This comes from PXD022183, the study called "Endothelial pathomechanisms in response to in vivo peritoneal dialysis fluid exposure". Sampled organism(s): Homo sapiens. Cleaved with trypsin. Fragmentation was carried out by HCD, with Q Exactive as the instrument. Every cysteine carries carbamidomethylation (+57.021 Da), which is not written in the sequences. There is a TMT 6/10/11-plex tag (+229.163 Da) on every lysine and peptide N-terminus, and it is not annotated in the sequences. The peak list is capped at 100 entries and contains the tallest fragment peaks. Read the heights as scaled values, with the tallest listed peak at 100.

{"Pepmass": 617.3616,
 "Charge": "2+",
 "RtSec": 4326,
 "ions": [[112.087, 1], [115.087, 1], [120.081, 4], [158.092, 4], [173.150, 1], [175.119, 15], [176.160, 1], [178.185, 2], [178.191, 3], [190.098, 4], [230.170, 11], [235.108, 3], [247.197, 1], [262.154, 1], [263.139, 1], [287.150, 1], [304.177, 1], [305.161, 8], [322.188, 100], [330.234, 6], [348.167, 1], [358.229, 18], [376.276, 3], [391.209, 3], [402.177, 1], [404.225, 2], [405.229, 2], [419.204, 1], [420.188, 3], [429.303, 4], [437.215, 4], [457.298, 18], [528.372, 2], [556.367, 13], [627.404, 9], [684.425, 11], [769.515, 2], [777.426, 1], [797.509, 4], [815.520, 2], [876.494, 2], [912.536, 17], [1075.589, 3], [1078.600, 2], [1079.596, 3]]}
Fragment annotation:
175.119  y1
322.188  y2
437.215  y3
777.426  y7
876.494  y8
358.229  b1
457.298  b2
556.367  b3
627.404  b4
684.425  b5
797.509  b6
912.536  b7
158.092  y1-17
304.177  y2-18
305.161  y2-17
419.204  y3-18
420.188  y3-17
330.234  a1
429.303  a2
528.372  a3
769.515  a6
112.087  R-17 immonium
120.081  F immonium
230.170  cleaved tag
Top candidate: QVVAGLN(deam)FR
Match probability: 99%
Other candidates: none
Modified residues: deamidation on N7
Calculated mass: 1232.7080 Da
Mass error: +0.5 ppm
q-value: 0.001
Measured neutral mass: 1232.709 Da
Residues whose order the peaks leave open: none